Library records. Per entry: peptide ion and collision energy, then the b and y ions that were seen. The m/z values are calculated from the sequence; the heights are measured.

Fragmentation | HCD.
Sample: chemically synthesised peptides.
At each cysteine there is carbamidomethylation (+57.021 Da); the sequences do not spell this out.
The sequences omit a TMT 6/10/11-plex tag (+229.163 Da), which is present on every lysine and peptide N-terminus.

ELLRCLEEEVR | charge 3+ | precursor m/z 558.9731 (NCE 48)
175.119  100.0 <y_1>, 274.187  95.0 <y_2>, 359.213  76.0 <b_1>
371.245  19.0 <b_4 2+>, 403.230  16.0 <y_3>, 451.260  12.0 <b_5 2+>
472.297  76.0 <b_2>, 507.802  5.0 <b_6 2+>, 532.273  22.0 <y_4>
572.323  28.0 <b_7 2+>, 585.381  27.0 <b_3>, 636.845  19.0 <b_8 2+>
658.853  3.0 <y_10 2+>, 661.315  20.0 <y_5>, 701.366  6.0 <b_9 2+>
774.399  12.0 <y_6>, 934.430  16.0 <y_7>, 1143.639  3.0 <b_7>

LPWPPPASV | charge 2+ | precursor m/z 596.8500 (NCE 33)
118.086  2.0 <y_1>, 205.118  11.0 <y_2>, 343.254  20.0 <b_1>
373.208  6.0 <y_4>, 440.307  8.0 <b_2>, 470.261  31.0 <y_5>
567.314  32.0 <y_6>, 626.386  100.0 <b_3>, 723.439  5.0 <b_4>
988.582  3.0 <b_7>

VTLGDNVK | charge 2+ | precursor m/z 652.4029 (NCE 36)
329.239  100.0 <b_1>, 376.276  95.0 <y_1>, 430.286  63.0 <b_2>
475.344  22.0 <y_2>, 543.370  33.0 <b_3>, 589.387  92.0 <y_3>
600.392  15.0 <b_4>, 704.414  11.0 <y_4>, 715.419  95.0 <b_5>
761.435  66.0 <y_5>, 829.462  38.0 <b_6>, 874.520  32.0 <y_6>
928.530  32.0 <b_7>, 975.567  96.0 <y_7>

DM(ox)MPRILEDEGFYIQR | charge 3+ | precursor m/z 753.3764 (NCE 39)
175.119  100.0 <y_1>, 303.178  18.0 <y_2>, 345.197  51.0 <b_1>
416.262  12.0 <y_3>, 438.717  10.0 <b_5 2+>, 492.233  11.0 <b_2>
579.325  15.0 <y_4>, 616.322  5.0 <b_8 2+>, 623.273  19.0 <b_3>
673.836  15.0 <b_9 2+>, 726.393  18.0 <y_5>, 738.357  5.0 <b_10 2+>
766.868  15.0 <b_11 2+>, 783.415  50.0 <y_6>, 818.428  32.0 <y_13 2+>
840.402  14.0 <b_12 2+>, 876.427  18.0 <b_5>, 883.948  9.0 <y_14 2+>
912.457  66.0 <y_7>, 921.934  5.0 <b_13 2+>, 957.466  4.0 <y_15 2+>
1027.484  24.0 <y_8>, 1156.527  20.0 <y_9>, 1269.611  14.0 <y_10>
1382.695  7.0 <y_11>

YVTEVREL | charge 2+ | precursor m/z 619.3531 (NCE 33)
132.102  5.0 <y_1>, 261.145  4.0 <y_2>, 393.234  32.0 <b_1>
417.246  5.0 <y_3>, 489.285  48.0 <b_6 2+>, 492.302  18.0 <b_2>
516.314  100.0 <y_4>, 553.806  24.0 <b_7 2+>, 593.350  16.0 <b_3>
645.357  3.0 <y_5>, 722.392  91.0 <b_4>, 746.404  14.0 <y_6>
821.461  14.0 <b_5>, 845.473  19.0 <y_7>

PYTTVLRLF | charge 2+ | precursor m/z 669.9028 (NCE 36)
166.086  20.0 <y_1>, 279.170  12.0 <y_2>, 435.271  10.0 <y_3>
490.286  13.0 <b_2>, 530.821  100.0 <b_7 2+>, 548.355  16.0 <y_4>
587.363  16.0 <b_8 2+>, 591.334  15.0 <b_3>, 692.382  59.0 <b_4>
748.472  18.0 <y_6>, 791.450  98.0 <b_5>, 849.519  32.0 <y_7>
904.534  41.0 <b_6>, 1012.583  30.0 <y_8>